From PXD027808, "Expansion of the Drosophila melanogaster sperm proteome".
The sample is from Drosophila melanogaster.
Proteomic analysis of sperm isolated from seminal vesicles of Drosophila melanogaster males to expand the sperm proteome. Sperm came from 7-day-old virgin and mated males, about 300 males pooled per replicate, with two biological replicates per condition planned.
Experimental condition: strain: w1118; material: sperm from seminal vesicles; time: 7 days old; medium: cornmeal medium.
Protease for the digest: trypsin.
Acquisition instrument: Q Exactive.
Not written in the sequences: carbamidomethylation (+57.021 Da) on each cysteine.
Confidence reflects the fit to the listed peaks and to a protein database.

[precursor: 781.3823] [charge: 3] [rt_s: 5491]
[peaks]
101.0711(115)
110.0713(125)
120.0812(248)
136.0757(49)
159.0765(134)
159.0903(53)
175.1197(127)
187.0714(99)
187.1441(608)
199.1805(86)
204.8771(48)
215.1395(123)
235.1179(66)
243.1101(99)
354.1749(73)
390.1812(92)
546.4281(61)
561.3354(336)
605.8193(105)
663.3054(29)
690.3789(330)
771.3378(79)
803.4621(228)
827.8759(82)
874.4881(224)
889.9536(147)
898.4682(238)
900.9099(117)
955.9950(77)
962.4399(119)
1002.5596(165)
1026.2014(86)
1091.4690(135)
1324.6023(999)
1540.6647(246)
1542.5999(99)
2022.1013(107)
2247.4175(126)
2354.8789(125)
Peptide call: TIDWFHEWPQQALESVSLR
Reliability: 90%
Formula: C108H156N28O31; Calculated mass: 2341.1491 Da; Precursor mass error: -10.3 ppm; Share of listed intensity explained: 41%; Backbone bonds with an ion: 6 of 18; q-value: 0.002; Protein's organism: Drosophila melanogaster; Precursor neutral mass: 2341.125 Da; Order taken from the database: T1-I2, D3-Q10, Q11-A12, S15-L18
Interpreted peaks: 175.1197 is y1+; 561.3354 is y5+; 690.3789 is y6+; 803.4621 is y7+; 1002.5596 is y9+; 215.1395 is b2+; 605.8193 is y11-NH3++; 187.1441 is a2+; 354.1749 is internal-PQQ; 101.0711 is Q immonium; 110.0713 is H immonium; 120.0812 is F immonium; 159.0903 is W immonium